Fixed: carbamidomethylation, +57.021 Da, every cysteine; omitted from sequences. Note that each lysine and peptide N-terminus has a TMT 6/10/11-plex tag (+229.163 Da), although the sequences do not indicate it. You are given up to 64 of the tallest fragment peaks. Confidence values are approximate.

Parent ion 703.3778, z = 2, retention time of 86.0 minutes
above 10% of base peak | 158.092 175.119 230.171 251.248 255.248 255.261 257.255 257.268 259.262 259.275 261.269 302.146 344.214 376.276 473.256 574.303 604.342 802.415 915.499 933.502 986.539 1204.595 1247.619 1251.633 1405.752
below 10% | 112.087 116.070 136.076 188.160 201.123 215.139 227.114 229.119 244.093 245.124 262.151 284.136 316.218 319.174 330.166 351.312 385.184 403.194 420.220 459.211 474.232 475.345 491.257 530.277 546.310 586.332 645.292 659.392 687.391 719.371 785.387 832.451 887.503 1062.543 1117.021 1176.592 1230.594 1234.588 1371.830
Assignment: NETIDIATGSR, 99%
Calculated monoisotopic mass: 1404.7412 Da | Backbone bonds with an ion: 10 of 10 | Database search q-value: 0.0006 | Taxon: Mytilus galloprovincialis
Peak identities: 802.415 b5, 604.342 y6, 230.171 whole tag, 1405.752 prec, 175.119 y1, 574.303 b3, 473.256 b2, 344.214 b1, 302.146 y3-NH3, 915.499 b6, 158.092 y1-NH3, 933.502 y9, 986.539 b7, 316.218 a1, 491.257 y5, 403.194 y4-NH3, 245.124 y2-NH3, 687.391 b4, 262.151 y2, 330.166 internal TID, 1062.543 y10, 719.371 y7, 420.220 y4, 319.174 y3, 474.232 y5-NH3, 546.310 a3, 785.387 b5-NH3, 887.503 a6, 832.451 y8, 112.087 imm. R-NH3, 586.332 y6-H2O, 459.211 internal ETID, 659.392 a4

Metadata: The sample originates from Mytilus galloprovincialis. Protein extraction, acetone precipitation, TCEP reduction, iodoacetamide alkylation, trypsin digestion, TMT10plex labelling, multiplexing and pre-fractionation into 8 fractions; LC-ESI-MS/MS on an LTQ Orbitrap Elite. Protease used: trypsin. For these measurements the instrument was LTQ Orbitrap Elite.